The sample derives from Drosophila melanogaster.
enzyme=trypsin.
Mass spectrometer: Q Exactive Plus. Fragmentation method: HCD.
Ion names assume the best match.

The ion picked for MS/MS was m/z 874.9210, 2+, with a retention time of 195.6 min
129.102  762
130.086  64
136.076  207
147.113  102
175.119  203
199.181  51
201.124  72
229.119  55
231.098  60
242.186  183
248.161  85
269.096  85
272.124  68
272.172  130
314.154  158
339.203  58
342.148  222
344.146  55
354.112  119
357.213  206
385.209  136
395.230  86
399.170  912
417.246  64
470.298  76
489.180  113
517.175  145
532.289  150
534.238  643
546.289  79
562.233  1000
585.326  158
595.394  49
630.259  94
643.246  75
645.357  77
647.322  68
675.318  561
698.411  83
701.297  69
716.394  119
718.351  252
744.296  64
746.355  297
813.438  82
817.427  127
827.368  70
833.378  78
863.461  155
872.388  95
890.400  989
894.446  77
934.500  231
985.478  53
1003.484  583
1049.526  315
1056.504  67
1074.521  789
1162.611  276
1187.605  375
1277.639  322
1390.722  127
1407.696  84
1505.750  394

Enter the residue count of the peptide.
Number of residues: 15.

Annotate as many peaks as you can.
129.102 = y1-18; 130.086 = y1-17; 136.076 = Imm-Y; 147.113 = y1; 248.161 = y2; 314.154 = a2; 342.148 = b2; 395.230 = y3; 399.170 = b3; 532.289 = y4; 534.238 = a4; 562.233 = b4; 647.322 = a5; 675.318 = b5; 718.351 = y6; 746.355 = b6; 833.378 = y7; 872.388 = y8-18; 890.400 = y8; 985.478 = y9-18; 1003.484 = y9; 1056.504 = y10-18; 1074.521 = y10; 1187.605 = y11; 1407.696 = y13

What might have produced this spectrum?
C[Nethylmaleimide]LGYLAIGDGEHFTK, probability 0.99

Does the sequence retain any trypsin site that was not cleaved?
No missed cleavages.

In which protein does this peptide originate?
Proteasome-associated protein ECM29 homolog (CG8858, Q9V677), residues 872 to 886.

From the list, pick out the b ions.
b2, b3, b4, b5 and b6.

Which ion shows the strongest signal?
Identity of m/z 562.233: b4 - the first 4 residues (CLGY), charge 1+.